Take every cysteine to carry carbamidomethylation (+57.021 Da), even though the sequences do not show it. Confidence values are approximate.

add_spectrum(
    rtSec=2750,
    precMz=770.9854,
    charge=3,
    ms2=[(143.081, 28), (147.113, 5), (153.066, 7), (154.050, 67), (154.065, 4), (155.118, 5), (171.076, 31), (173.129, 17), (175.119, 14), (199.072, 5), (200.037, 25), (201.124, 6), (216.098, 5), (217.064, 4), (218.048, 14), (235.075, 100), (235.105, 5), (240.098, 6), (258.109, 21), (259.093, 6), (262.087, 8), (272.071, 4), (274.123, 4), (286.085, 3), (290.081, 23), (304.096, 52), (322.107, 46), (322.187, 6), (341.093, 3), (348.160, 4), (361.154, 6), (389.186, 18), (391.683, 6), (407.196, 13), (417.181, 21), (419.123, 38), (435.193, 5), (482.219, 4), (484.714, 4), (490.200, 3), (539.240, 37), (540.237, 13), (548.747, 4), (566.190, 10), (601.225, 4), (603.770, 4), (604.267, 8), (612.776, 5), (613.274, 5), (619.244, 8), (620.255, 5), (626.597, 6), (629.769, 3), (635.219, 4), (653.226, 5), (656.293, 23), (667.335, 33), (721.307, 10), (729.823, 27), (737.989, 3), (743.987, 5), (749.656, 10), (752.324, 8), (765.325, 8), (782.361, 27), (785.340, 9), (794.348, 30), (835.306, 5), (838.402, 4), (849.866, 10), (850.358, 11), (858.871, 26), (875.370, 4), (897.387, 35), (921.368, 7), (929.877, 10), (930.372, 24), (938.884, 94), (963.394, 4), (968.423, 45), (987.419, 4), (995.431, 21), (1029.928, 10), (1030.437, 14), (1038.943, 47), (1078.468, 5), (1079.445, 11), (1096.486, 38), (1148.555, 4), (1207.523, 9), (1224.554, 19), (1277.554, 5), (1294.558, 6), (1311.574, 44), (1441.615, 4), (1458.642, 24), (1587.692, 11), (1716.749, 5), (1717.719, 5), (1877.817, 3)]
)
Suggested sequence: SM(ox)SICEEFSQQADDKGCFR
Confidence: 0.99
Other possibilities: n/a
Modifications: oxidation on M2
Calculated mass: 2309.9351 Da
Error: -0.3 ppm
Share of listed intensity explained: 80%
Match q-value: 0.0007
Neutral mass: 2309.934 Da
Order not shown by the fragments: S1-M2
Ion assignments: 175.119 (y1) | 322.187 (y2) | 482.219 (y3) | 539.240 (y4) | 667.335 (y5) | 782.361 (y6) | 391.683 (y6^2+) | 897.387 (y7) | 968.423 (y8) | 484.714 (y8^2+) | 1096.486 (y9) | 548.747 (y9^2+) | 1224.554 (y10) | 612.776 (y10^2+) | 1311.574 (y11) | 656.293 (y11^2+) | 1458.642 (y12) | 729.823 (y12^2+) | 1587.692 (y13) | 794.348 (y13^2+) | 1716.749 (y14) | 858.871 (y14^2+) | 938.884 (y15^2+) | 995.431 (y16^2+) | 1038.943 (y17^2+) | 235.075 (b2) | 322.107 (b3) | 435.193 (b4) | 1078.468 (y9-H2O) | 540.237 (y9-NH3^2+) | 1207.523 (y10-NH3) | 603.770 (y10-H2O^2+) | 604.267 (y10-NH3^2+) | 1294.558 (y11-NH3) | 1441.615 (y12-NH3) | 721.307 (y12-NH3^2+) | 785.340 (y13-H2O^2+) | 849.866 (y14-H2O^2+) | 850.358 (y14-NH3^2+) | 929.877 (y15-H2O^2+) | 930.372 (y15-NH3^2+) | 1029.928 (y17-H2O^2+) | 1030.437 (y17-NH3^2+) | 171.076 (b2-CH4SO) | 217.064 (b2-H2O) | 258.109 (b3-CH4SO) | 304.096 (b3-H2O) | 417.181 (b4-H2O) | 835.306 (b7-H2O) | 407.196 (a4) | 749.656 (p-CH4SO^3+) | 173.129 (int SI-CO) | 201.124 (int SI) | 216.098 (int SQ) | 259.093 (int EE) | 262.087 (int CE-CO) | 272.071 (int CE-H2O) | 274.123 (int IC) | 290.081 (int CE) | 348.160 (int M(ox)SI) | 361.154 (int SIC) | 419.123 (int CEE) | 490.200 (int SICE) | 566.190 (int CEEF) | 613.274 (y10^2+ 13C)

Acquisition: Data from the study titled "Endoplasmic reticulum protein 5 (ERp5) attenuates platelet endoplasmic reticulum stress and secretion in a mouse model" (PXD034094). organism=Mus musculus. Sample conditions: genotype: wild type; material: platelet releasate; treatment: thrombin 0.5 U/ml; time: 5 min; sex: male. Digestion was done with trypsin. Fragmentation: HCD; instrument: Q Exactive HF.